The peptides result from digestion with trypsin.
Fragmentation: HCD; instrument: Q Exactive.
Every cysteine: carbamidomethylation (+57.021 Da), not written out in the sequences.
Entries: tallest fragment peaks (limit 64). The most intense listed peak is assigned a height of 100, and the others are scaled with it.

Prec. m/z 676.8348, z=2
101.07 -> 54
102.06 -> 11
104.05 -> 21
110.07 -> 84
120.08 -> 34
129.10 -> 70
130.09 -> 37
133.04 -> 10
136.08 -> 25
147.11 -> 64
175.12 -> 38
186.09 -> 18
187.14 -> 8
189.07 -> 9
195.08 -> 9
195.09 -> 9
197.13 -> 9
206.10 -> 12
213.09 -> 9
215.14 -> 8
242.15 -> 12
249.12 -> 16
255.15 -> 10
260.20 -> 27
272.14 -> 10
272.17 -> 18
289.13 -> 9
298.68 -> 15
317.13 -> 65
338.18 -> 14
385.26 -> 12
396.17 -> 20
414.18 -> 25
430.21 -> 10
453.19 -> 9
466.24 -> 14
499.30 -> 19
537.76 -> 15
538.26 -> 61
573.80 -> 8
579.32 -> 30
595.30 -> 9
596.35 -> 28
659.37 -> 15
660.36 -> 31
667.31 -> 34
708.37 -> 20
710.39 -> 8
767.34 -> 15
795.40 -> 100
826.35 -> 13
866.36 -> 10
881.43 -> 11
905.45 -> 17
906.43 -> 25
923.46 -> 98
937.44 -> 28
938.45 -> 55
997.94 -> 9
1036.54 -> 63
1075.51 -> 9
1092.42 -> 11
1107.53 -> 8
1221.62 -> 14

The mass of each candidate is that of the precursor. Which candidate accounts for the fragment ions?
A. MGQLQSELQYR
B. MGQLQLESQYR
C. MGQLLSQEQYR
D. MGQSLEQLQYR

MGQLQSELQYR, labeled A.

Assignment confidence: almost certain, 99%
Marked peaks:
- y1, 175.12
- y2, 338.18
- y3, 466.24
- y4, 579.32
- y5, 708.37
- y6, 795.40
- y7, 923.46
- y8, 1036.54
- y10, 1221.62
- b2, 189.07
- b3, 317.13
- b4, 430.21
- y7-H2O, 905.45
- y7-NH3, 906.43
- y9-H2O^2+, 573.80
- a3, 289.13
- Q immonium, 101.07
- E immonium, 102.06
- M immonium, 104.05
- Y immonium, 136.08